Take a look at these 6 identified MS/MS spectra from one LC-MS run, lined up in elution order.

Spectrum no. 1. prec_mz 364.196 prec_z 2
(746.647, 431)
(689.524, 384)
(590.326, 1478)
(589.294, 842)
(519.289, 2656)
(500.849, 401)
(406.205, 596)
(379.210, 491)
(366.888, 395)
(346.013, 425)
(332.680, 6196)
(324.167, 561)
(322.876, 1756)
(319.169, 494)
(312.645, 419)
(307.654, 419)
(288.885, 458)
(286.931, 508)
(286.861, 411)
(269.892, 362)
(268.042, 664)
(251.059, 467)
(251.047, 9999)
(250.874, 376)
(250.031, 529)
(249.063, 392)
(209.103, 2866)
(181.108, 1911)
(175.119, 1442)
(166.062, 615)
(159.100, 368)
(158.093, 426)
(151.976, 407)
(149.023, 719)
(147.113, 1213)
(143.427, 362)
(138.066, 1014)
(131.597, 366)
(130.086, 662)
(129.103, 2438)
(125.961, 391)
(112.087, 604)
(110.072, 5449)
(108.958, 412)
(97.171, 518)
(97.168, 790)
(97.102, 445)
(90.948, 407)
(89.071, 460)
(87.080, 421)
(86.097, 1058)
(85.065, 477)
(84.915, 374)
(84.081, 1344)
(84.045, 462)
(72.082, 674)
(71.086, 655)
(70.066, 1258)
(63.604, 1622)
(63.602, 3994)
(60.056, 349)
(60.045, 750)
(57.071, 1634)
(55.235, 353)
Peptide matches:
#1 HAIGSSR (secure, 99%)
Matched intensity: 27%
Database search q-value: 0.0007
Source protein: Nuclear pore complex protein Nup133 (Nup133, Q9VCW3)
Ions assigned:
(746.647, 431) n/a
(689.524, 384) n/a
(590.326, 1478) y6
(589.294, 842) n/a
(519.289, 2656) y5
(500.849, 401) n/a
(406.205, 596) y4
(379.210, 491) b4
(366.888, 395) n/a
(346.013, 425) n/a
(332.680, 6196) n/a
(324.167, 561) n/a
(322.876, 1756) n/a
(319.169, 494) n/a
(312.645, 419) n/a
(307.654, 419) n/a
(288.885, 458) n/a
(286.931, 508) n/a
(286.861, 411) n/a
(269.892, 362) n/a
(268.042, 664) n/a
(251.059, 467) n/a
(251.047, 9999) n/a
(250.874, 376) n/a
(250.031, 529) n/a
(249.063, 392) n/a
(209.103, 2866) b2
(181.108, 1911) a2
(175.119, 1442) y1
(166.062, 615) n/a
(159.100, 368) n/a
(158.093, 426) y1-NH3
(151.976, 407) n/a
(149.023, 719) n/a
(147.113, 1213) n/a
(143.427, 362) n/a
(138.066, 1014) n/a
(131.597, 366) n/a
(130.086, 662) n/a
(129.103, 2438) n/a
(125.961, 391) n/a
(112.087, 604) immonium R-NH3
(110.072, 5449) immonium H
(108.958, 412) n/a
(97.171, 518) n/a
(97.168, 790) n/a
(97.102, 445) n/a
(90.948, 407) n/a
(89.071, 460) n/a
(87.080, 421) n/a
(86.097, 1058) immonium L/I
(85.065, 477) n/a
(84.915, 374) n/a
(84.081, 1344) n/a
(84.045, 462) n/a
(72.082, 674) n/a
(71.086, 655) n/a
(70.066, 1258) n/a
(63.604, 1622) n/a
(63.602, 3994) n/a
(60.056, 349) n/a
(60.045, 750) immonium S
(57.071, 1634) n/a
(55.235, 353) n/a

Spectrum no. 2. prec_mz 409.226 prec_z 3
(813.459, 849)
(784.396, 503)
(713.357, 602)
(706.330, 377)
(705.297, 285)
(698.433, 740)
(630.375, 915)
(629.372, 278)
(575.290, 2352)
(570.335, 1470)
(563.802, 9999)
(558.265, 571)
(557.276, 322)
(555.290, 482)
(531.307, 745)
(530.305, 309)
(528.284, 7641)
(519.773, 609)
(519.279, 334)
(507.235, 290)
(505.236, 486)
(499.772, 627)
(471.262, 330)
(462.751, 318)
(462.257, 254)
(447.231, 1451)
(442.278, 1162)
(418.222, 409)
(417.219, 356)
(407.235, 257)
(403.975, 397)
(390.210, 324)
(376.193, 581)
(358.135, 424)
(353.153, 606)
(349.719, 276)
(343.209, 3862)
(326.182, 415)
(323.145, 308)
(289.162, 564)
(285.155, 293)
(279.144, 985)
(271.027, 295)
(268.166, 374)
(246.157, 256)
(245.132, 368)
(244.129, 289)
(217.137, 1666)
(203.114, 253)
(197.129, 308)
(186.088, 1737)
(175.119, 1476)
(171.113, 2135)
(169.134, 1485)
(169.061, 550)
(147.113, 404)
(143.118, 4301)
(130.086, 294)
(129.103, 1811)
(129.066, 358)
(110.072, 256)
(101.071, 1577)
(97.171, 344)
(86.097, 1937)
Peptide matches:
#1 VAGGQDKQVPAR (secure, 99%)
Matched intensity: 68%
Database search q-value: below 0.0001
Ions assigned:
(813.459, 849) y7
(784.396, 503) b8
(713.357, 602) n/a
(706.330, 377) n/a
(705.297, 285) n/a
(698.433, 740) y6
(630.375, 915) n/a
(629.372, 278) n/a
(575.290, 2352) n/a
(570.335, 1470) y5
(563.802, 9999) y11^2
(558.265, 571) n/a
(557.276, 322) n/a
(555.290, 482) y11-NH3^2
(531.307, 745) n/a
(530.305, 309) n/a
(528.284, 7641) y10^2
(519.773, 609) y10-NH3^2
(519.279, 334) y10-H2O^2
(507.235, 290) n/a
(505.236, 486) n/a
(499.772, 627) y9^2
(471.262, 330) y8^2
(462.751, 318) y8-NH3^2
(462.257, 254) y8-H2O^2
(447.231, 1451) n/a
(442.278, 1162) y4
(418.222, 409) n/a
(417.219, 356) n/a
(407.235, 257) y7^2
(403.975, 397) n/a
(390.210, 324) n/a
(376.193, 581) n/a
(358.135, 424) int. GGQD
(353.153, 606) n/a
(349.719, 276) y6^2
(343.209, 3862) y3
(326.182, 415) y3-NH3
(323.145, 308) n/a
(289.162, 564) n/a
(285.155, 293) b4
(279.144, 985) n/a
(271.027, 295) n/a
(268.166, 374) int. VPA
(246.157, 256) y2
(245.132, 368) n/a
(244.129, 289) int. DK
(217.137, 1666) n/a
(203.114, 253) n/a
(197.129, 308) int. VP
(186.088, 1737) int. GQ
(175.119, 1476) y1
(171.113, 2135) b2
(169.134, 1485) int. VP-CO
(169.061, 550) n/a
(147.113, 404) n/a
(143.118, 4301) a2
(130.086, 294) n/a
(129.103, 1811) n/a
(129.066, 358) int. AG
(110.072, 256) n/a
(101.071, 1577) immonium Q
(97.171, 344) n/a
(86.097, 1937) n/a

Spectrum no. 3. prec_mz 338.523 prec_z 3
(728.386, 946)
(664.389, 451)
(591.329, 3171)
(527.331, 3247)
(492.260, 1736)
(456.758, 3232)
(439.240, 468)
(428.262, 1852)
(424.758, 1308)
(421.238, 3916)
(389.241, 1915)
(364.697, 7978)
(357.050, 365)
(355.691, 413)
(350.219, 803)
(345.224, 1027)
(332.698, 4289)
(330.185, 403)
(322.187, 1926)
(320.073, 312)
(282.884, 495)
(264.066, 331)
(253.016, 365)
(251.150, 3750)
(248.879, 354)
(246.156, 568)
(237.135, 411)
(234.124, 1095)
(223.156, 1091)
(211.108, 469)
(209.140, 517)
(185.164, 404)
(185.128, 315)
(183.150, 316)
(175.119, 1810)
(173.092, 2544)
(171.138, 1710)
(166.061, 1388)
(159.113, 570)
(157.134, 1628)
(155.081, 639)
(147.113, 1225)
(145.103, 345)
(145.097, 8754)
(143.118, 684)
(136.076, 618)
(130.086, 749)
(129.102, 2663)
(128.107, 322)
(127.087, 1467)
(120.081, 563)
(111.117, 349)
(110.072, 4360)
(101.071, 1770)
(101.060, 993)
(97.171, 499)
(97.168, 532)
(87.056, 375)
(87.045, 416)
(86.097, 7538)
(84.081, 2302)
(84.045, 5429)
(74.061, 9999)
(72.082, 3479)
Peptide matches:
#1 TALHVM(+15.99)VAR (secure, 99%)
Matched intensity: 73%
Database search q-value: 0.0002
Ions assigned:
(728.386, 946) y6
(664.389, 451) y6-CH4SO
(591.329, 3171) y5
(527.331, 3247) y5-CH4SO
(492.260, 1736) y4
(456.758, 3232) y8^2
(439.240, 468) n/a
(428.262, 1852) y4-CH4SO
(424.758, 1308) y8-CH4SO^2
(421.238, 3916) y7^2
(389.241, 1915) y7-CH4SO^2
(364.697, 7978) y6^2
(357.050, 365) n/a
(355.691, 413) n/a
(350.219, 803) int. LHV
(345.224, 1027) y3
(332.698, 4289) y6-CH4SO^2
(330.185, 403) n/a
(322.187, 1926) int. ALH
(320.073, 312) n/a
(282.884, 495) n/a
(264.066, 331) n/a
(253.016, 365) n/a
(251.150, 3750) int. LH
(248.879, 354) n/a
(246.156, 568) y2
(237.135, 411) int. HV
(234.124, 1095) n/a
(223.156, 1091) int. LH-CO
(211.108, 469) n/a
(209.140, 517) int. HV-CO
(185.164, 404) n/a
(185.128, 315) int. AL
(183.150, 316) n/a
(175.119, 1810) y1
(173.092, 2544) b2
(171.138, 1710) n/a
(166.061, 1388) n/a
(159.113, 570) n/a
(157.134, 1628) int. AL-CO
(155.081, 639) b2-H2O
(147.113, 1225) n/a
(145.103, 345) n/a
(145.097, 8754) a2
(143.118, 684) n/a
(136.076, 618) n/a
(130.086, 749) n/a
(129.102, 2663) n/a
(128.107, 322) n/a
(127.087, 1467) n/a
(120.081, 563) n/a
(111.117, 349) n/a
(110.072, 4360) immonium H
(101.071, 1770) n/a
(101.060, 993) n/a
(97.171, 499) n/a
(97.168, 532) n/a
(87.056, 375) n/a
(87.045, 416) n/a
(86.097, 7538) immonium L/I
(84.081, 2302) n/a
(84.045, 5429) n/a
(74.061, 9999) a1
(72.082, 3479) immonium V

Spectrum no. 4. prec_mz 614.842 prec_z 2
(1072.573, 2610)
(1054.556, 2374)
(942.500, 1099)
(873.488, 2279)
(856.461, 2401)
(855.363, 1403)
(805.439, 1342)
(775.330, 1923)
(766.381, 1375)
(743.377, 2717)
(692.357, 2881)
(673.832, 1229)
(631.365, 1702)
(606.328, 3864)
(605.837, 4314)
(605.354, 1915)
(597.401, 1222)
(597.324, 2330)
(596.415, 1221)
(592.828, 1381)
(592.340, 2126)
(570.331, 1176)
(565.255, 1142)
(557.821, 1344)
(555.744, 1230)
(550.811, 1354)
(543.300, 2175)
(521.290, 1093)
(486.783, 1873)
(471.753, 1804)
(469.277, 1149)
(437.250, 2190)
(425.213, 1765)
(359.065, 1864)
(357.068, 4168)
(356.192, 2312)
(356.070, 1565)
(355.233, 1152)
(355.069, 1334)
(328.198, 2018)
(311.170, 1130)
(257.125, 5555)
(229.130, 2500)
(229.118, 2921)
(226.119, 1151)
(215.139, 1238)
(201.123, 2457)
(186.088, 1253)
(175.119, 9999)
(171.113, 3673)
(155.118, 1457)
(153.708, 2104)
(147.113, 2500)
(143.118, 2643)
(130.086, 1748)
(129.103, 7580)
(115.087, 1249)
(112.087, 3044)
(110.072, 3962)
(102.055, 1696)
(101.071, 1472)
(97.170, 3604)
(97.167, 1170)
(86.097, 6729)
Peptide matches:
#1 GAGAVLEATAGRR (secure, 99%)
Matched intensity: 44%
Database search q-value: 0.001
Source protein: Twenty-four, isoform B (tyf, Q9W4M7)
Ions assigned:
(1072.573, 2610) n/a
(1054.556, 2374) b12
(942.500, 1099) n/a
(873.488, 2279) y8
(856.461, 2401) y8-NH3
(855.363, 1403) n/a
(805.439, 1342) n/a
(775.330, 1923) n/a
(766.381, 1375) n/a
(743.377, 2717) y7-NH3
(692.357, 2881) n/a
(673.832, 1229) n/a
(631.365, 1702) y6
(606.328, 3864) precursor-NH3^2
(605.837, 4314) precursor-H2O^2
(605.354, 1915) n/a
(597.401, 1222) n/a
(597.324, 2330) n/a
(596.415, 1221) n/a
(592.828, 1381) n/a
(592.340, 2126) n/a
(570.331, 1176) n/a
(565.255, 1142) n/a
(557.821, 1344) n/a
(555.744, 1230) n/a
(550.811, 1354) y11^2
(543.300, 2175) y5-NH3
(521.290, 1093) n/a
(486.783, 1873) y9^2
(471.753, 1804) n/a
(469.277, 1149) b6
(437.250, 2190) y8^2
(425.213, 1765) n/a
(359.065, 1864) n/a
(357.068, 4168) n/a
(356.192, 2312) b5
(356.070, 1565) n/a
(355.233, 1152) n/a
(355.069, 1334) n/a
(328.198, 2018) a5
(311.170, 1130) n/a
(257.125, 5555) b4
(229.130, 2500) a4
(229.118, 2921) n/a
(226.119, 1151) n/a
(215.139, 1238) n/a
(201.123, 2457) n/a
(186.088, 1253) b3
(175.119, 9999) y1
(171.113, 3673) n/a
(155.118, 1457) n/a
(153.708, 2104) n/a
(147.113, 2500) n/a
(143.118, 2643) n/a
(130.086, 1748) n/a
(129.103, 7580) n/a
(115.087, 1249) n/a
(112.087, 3044) immonium R-NH3
(110.072, 3962) n/a
(102.055, 1696) immonium E
(101.071, 1472) a2
(97.170, 3604) n/a
(97.167, 1170) n/a
(86.097, 6729) immonium L/I

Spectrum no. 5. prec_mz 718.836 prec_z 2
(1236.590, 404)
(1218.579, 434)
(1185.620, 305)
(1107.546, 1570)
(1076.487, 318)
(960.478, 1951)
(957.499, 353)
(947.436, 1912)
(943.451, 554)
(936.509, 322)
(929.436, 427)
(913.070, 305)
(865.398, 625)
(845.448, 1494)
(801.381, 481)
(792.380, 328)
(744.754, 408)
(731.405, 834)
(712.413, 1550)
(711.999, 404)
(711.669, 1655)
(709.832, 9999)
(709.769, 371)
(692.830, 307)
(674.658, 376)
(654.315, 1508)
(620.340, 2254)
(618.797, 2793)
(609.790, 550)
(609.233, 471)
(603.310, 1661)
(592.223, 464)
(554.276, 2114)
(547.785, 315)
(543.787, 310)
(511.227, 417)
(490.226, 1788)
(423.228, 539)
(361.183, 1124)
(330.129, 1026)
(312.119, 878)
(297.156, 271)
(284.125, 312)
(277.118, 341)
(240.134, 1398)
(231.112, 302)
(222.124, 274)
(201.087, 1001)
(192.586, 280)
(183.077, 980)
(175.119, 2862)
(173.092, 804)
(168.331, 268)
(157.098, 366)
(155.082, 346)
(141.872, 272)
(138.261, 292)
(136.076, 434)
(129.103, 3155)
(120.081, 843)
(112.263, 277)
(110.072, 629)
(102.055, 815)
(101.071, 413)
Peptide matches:
#1 EAEFDNKIEADR (secure, 99%)
Matched intensity: 64%
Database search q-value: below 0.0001
Source protein: Chromatin-remodeling complex ATPase chain Iswi (Iswi, Q24368)
Ions assigned:
(1236.590, 404) y10
(1218.579, 434) y10-H2O
(1185.620, 305) n/a
(1107.546, 1570) y9
(1076.487, 318) b9
(960.478, 1951) y8
(957.499, 353) n/a
(947.436, 1912) n/a
(943.451, 554) y8-NH3
(936.509, 322) n/a
(929.436, 427) b8-H2O
(913.070, 305) n/a
(865.398, 625) n/a
(845.448, 1494) y7
(801.381, 481) n/a
(792.380, 328) n/a
(744.754, 408) n/a
(731.405, 834) y6
(712.413, 1550) n/a
(711.999, 404) n/a
(711.669, 1655) n/a
(709.832, 9999) precursor-H2O^2
(709.769, 371) n/a
(692.830, 307) n/a
(674.658, 376) n/a
(654.315, 1508) y11^2
(620.340, 2254) n/a
(618.797, 2793) y10^2
(609.790, 550) y10-H2O^2
(609.233, 471) n/a
(603.310, 1661) y5
(592.223, 464) b5
(554.276, 2114) y9^2
(547.785, 315) n/a
(543.787, 310) n/a
(511.227, 417) n/a
(490.226, 1788) y4
(423.228, 539) y7^2
(361.183, 1124) y3
(330.129, 1026) b3
(312.119, 878) b3-H2O
(297.156, 271) n/a
(284.125, 312) n/a
(277.118, 341) int. EF
(240.134, 1398) n/a
(231.112, 302) n/a
(222.124, 274) n/a
(201.087, 1001) b2
(192.586, 280) n/a
(183.077, 980) b2-H2O
(175.119, 2862) y1
(173.092, 804) a2
(168.331, 268) n/a
(157.098, 366) n/a
(155.082, 346) n/a
(141.872, 272) n/a
(138.261, 292) n/a
(136.076, 434) n/a
(129.103, 3155) n/a
(120.081, 843) immonium F
(112.263, 277) n/a
(110.072, 629) n/a
(102.055, 815) a1
(101.071, 413) n/a

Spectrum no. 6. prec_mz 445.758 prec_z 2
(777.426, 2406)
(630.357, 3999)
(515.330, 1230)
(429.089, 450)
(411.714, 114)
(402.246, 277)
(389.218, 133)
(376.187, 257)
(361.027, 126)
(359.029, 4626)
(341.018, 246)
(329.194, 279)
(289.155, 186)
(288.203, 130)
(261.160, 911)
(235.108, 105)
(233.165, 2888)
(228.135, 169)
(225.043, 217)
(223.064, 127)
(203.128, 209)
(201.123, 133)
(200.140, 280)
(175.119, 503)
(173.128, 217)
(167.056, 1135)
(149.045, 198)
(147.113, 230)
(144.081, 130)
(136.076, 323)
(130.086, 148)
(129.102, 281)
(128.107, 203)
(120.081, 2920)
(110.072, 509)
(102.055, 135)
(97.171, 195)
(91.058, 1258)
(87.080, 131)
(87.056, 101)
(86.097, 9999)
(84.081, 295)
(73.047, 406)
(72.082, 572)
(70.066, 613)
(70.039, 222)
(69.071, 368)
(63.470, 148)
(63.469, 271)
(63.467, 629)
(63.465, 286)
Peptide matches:
#1 IFDLNIR (secure, 99%)
Matched intensity: 62%
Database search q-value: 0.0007
Ions assigned:
(777.426, 2406) y6
(630.357, 3999) y5
(515.330, 1230) y4
(429.089, 450) n/a
(411.714, 114) n/a
(402.246, 277) y3
(389.218, 133) y6^2
(376.187, 257) b3
(361.027, 126) n/a
(359.029, 4626) n/a
(341.018, 246) n/a
(329.194, 279) n/a
(289.155, 186) n/a
(288.203, 130) y2
(261.160, 911) b2
(235.108, 105) n/a
(233.165, 2888) a2
(228.135, 169) int. LN
(225.043, 217) n/a
(223.064, 127) n/a
(203.128, 209) n/a
(201.123, 133) n/a
(200.140, 280) int. LN-CO
(175.119, 503) y1
(173.128, 217) n/a
(167.056, 1135) n/a
(149.045, 198) n/a
(147.113, 230) n/a
(144.081, 130) n/a
(136.076, 323) n/a
(130.086, 148) n/a
(129.102, 281) n/a
(128.107, 203) n/a
(120.081, 2920) immonium F
(110.072, 509) n/a
(102.055, 135) n/a
(97.171, 195) n/a
(91.058, 1258) n/a
(87.080, 131) n/a
(87.056, 101) immonium N
(86.097, 9999) immonium L/I
(84.081, 295) n/a
(73.047, 406) n/a
(72.082, 572) n/a
(70.066, 613) n/a
(70.039, 222) n/a
(69.071, 368) n/a
(63.470, 148) n/a
(63.469, 271) n/a
(63.467, 629) n/a
(63.465, 286) n/a

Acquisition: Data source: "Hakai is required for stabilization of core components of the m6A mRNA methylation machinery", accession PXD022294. The biological source of the sample is Drosophila melanogaster. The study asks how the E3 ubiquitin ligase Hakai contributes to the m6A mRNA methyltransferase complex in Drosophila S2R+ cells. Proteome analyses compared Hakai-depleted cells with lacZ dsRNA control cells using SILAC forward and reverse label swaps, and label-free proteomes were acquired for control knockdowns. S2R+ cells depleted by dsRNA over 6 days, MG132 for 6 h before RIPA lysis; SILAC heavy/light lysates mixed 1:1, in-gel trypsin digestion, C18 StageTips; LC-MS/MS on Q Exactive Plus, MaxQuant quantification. Experimental condition: strain: S2R+; material: cells; genotype: control knockdown (lacZ dsRNA). The protease here was trypsin. Which instrument and fragmentation? Q Exactive Plus and HCD.